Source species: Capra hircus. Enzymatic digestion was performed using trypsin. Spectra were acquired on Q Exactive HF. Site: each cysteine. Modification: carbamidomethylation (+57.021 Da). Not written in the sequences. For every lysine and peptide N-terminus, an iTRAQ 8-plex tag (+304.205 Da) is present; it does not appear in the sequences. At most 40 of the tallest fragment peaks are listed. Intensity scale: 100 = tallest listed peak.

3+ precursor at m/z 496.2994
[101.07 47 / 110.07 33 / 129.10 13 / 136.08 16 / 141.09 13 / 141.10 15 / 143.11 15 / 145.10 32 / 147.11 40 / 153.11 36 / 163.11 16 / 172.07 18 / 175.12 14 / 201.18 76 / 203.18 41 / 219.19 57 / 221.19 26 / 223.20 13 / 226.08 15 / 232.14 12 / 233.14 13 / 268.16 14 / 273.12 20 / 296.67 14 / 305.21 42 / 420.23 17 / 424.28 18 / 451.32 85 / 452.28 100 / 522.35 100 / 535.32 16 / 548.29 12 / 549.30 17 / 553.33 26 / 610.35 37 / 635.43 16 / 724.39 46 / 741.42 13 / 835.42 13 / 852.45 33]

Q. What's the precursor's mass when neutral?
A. Computed: 1485.876 Da. Method: (m/z − 1.00728) × 3.

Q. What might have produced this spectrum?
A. FTGNQIAK (99%)

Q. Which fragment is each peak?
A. y2 = 522.35; b1 = 452.28; y1 = 451.32; Imm-Q = 101.07; b4 = 724.39; cleaved tag = 305.21; b3 = 610.35; b5 = 852.45; b2 = 553.33; int. TGN = 273.12; int. GN = 172.07; a1 = 424.28; y3 = 635.43; b2-H2O = 535.32; b5-NH3 = 835.42

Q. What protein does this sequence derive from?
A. Xylulose kinase (XYLB, A0A452FYR2), residues 186 to 193; the same sequence is also encoded elsewhere (other genes: 1).

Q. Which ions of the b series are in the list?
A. b1, b2, b3, b4 and b5.